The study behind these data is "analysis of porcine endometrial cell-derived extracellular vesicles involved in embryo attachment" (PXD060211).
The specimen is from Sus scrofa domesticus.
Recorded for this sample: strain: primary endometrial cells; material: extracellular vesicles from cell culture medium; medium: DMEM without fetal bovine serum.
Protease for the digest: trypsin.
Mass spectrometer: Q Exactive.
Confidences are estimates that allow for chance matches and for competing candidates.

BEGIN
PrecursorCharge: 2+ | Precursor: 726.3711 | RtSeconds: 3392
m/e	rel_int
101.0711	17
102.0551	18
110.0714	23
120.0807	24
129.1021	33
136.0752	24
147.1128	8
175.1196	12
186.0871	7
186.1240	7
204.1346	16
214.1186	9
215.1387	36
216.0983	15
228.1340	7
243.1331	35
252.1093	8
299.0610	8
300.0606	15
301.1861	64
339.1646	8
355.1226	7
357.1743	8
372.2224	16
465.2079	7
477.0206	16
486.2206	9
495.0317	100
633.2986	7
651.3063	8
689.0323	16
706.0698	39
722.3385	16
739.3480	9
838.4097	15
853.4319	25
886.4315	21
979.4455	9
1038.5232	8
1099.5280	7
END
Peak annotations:
175.12	y1 +R
739.35	y6
838.41	y7 +V
1038.52	y9 +TV
722.34	y6-17
853.43	b9-18
129.10	a2
101.07	imm Q
102.06	imm E
136.08	imm Y
Peptide call: VGQETVVTGWGYR
Match confidence: probable, 90%
Modifications: none
Elemental formula: C65H98N18O20
Explained intensity: 24%
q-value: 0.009
Measured neutral mass: 1450.728 Da